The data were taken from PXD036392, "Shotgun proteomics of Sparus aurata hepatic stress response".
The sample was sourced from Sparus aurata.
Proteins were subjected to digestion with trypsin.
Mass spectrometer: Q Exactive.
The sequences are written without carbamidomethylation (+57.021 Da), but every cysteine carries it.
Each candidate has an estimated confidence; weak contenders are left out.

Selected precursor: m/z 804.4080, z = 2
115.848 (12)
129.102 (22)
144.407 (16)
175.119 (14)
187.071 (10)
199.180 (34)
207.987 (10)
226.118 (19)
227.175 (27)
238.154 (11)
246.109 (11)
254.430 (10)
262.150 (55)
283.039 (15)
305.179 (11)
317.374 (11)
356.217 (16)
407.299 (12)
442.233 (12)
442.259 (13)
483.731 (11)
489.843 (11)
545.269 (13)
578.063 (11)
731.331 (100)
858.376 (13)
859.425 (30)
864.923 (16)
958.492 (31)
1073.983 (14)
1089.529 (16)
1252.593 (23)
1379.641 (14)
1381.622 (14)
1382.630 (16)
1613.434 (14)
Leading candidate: IIEYMVKPQEDSR
Conf.: firm, 99%
Mods: none
Mass error: -0.7 ppm
Explained intensity: 55%
Precursor neutral mass: 1606.801 Da
Stretches of unproven order: P8-D11
Fragment matches:
- 175.119: y1
- 199.180: a2
- 226.118: int. PQ
- 227.175: b2
- 262.150: y2
- 356.217: b3
- 545.269: y9²⁺
- 731.331: y6
- 859.425: y7
- 958.492: y8
- 1089.529: y9
- 1252.593: y10